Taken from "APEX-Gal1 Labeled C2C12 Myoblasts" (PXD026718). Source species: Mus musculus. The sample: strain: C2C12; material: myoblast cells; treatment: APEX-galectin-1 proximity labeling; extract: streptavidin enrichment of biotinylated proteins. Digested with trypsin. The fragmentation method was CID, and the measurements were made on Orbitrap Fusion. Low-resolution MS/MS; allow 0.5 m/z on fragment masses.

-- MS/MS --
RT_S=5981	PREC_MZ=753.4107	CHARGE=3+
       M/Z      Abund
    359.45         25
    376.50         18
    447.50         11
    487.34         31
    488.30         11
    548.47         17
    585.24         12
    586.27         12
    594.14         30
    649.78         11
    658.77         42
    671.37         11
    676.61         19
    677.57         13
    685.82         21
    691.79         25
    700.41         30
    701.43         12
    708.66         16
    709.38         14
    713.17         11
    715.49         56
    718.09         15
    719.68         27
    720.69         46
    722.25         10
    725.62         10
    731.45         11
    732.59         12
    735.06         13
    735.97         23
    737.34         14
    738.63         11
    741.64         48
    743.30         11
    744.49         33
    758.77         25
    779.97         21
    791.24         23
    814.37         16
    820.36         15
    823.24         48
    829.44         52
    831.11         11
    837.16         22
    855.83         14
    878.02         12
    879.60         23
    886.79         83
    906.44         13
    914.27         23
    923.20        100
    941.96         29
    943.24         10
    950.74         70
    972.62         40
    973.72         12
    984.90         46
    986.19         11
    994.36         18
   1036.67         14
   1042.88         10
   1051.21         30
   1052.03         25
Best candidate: VSQVSLESLEK[TMT6plex]ENVQSPR [0.99]
Mods: a TMT 6/10/11-plex tag on K11; Formula: C93[13C]4H165N26[15N]O34; Precursor error: -0.6 ppm; Share of listed intensity explained: 49%; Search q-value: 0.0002; Source protein: Nestin (Nes, Q6P5H2); Position in protein: 879-896; Neutral mass: 2257.210 Da; Order not fixed by the main ion series: S8-L9
Explained peaks: [(359.45, "y3"), (487.34, "y4"), (700.41, "y6"), (829.44, "y7"), (594.14, "y8^2+"), (658.77, "y9^2+"), (758.77, "y11^2+"), (823.24, "y12^2+"), (879.60, "y13^2+"), (923.20, "y14^2+"), (972.62, "y15^2+"), (1036.67, "y16^2+"), (720.69, "y17^3+"), (743.30, "b7"), (779.97, "b12^2+"), (837.16, "b13^2+"), (886.79, "b14^2+"), (950.74, "b15^2+"), (994.36, "b16^2+"), (1042.88, "b17^2+"), (488.30, "y4 isotope"), (701.43, "y6 isotope")]